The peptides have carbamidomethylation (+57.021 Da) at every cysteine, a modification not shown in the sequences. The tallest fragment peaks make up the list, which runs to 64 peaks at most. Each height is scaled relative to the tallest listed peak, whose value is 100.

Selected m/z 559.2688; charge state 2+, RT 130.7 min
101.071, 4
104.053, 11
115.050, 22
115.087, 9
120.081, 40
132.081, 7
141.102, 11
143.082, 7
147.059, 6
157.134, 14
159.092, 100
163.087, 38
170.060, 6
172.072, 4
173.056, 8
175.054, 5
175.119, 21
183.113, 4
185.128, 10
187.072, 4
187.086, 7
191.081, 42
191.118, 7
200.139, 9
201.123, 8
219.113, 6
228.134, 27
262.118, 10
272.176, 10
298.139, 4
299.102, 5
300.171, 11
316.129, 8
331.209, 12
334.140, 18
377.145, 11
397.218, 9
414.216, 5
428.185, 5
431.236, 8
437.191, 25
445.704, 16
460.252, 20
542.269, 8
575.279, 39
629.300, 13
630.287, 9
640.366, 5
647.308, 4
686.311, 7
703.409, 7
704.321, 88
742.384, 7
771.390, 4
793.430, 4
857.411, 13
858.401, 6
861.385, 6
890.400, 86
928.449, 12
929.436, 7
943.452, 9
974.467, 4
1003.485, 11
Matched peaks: {"immonium W": 159.092, "y6+": 704.321, "y7+": 890.400, "y5+": 575.279, "b2+": 228.134, "y7-NH3++": 437.191, "b1+": 115.050, "y1+": 175.119, "y4+": 460.252, "y7++": 445.704, "y3+": 331.209, "int LW": 300.171, "y8+": 1003.485, "int LW-CO": 272.176, "a2+": 200.139, "int WE": 316.129, "y6-H2O+": 686.311, "b3+": 414.216, "int EG": 187.072}
Plausible peptides:
  [+43.0058]-ALWEDEGVR [0.99]
Theoretical neutral mass: 1116.5200 Da
Error: +2.7 ppm
Backbone bonds with an ion: 7 of 8
Protein: Guanine nucleotide-binding protein G(s) subunit alpha isoforms short (GNAS, P63092)
Position in protein: 152-160
Taxon: Homo sapiens
Neutral mass: 1116.523 Da
Order taken from the database: G7-V8

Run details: Sample organism: Homo sapiens. Experimental condition: material: cells; strain: 143B.TK- and its rho0 derivative (mixed); method: SILAC labelling, Q Exactive; silac mix: rho0 cells versus parental 143B.TK- cells. Digestion was done with trypsin. Fragment ions were generated by HCD.